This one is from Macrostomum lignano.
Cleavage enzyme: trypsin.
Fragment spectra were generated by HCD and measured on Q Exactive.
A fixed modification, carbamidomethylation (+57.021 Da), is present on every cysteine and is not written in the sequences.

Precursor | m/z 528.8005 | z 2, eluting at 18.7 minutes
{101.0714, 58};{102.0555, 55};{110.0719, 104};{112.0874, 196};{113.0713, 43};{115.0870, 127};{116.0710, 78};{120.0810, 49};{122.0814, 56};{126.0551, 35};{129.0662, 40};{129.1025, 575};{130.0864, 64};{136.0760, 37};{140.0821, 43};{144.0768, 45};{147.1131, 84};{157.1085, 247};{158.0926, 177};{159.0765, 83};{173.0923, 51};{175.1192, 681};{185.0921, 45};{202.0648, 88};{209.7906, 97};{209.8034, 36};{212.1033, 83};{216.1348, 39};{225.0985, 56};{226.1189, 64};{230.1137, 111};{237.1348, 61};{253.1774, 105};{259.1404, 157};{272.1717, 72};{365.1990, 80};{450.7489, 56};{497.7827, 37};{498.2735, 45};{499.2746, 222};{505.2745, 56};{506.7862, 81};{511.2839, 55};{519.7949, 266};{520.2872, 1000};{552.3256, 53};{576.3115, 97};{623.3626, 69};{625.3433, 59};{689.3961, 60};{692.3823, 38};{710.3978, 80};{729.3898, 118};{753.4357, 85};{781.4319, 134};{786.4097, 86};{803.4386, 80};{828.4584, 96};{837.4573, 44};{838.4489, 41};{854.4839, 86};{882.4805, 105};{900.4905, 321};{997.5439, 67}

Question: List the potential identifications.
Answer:
- RPNLAASATR - 99%

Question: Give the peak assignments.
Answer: {"immonium R-NH3": 112.0874, "y1-H2O": 157.1085, "y1-NH3": 158.0926, "AS internal": 159.0765, "AT internal": 173.0923, "y1": 175.1192, "PN internal": 212.1033, "AAS internal": 230.1137, "b2-NH3": 237.1348, "y2-NH3": 259.1404, "y9 2+": 450.7489, "y5": 505.2745, "precursor-H2O 2+": 519.7949, "precursor-NH3 2+": 520.2872, "b5": 552.3256, "y6": 576.3115, "b6": 623.3626, "y7": 689.3961, "b7-H2O": 692.3823, "b7": 710.3978, "a8": 753.4357, "b8": 781.4319, "y8-NH3": 786.4097, "y8": 803.4386, "a9": 854.4839, "b9": 882.4805, "y9": 900.4905}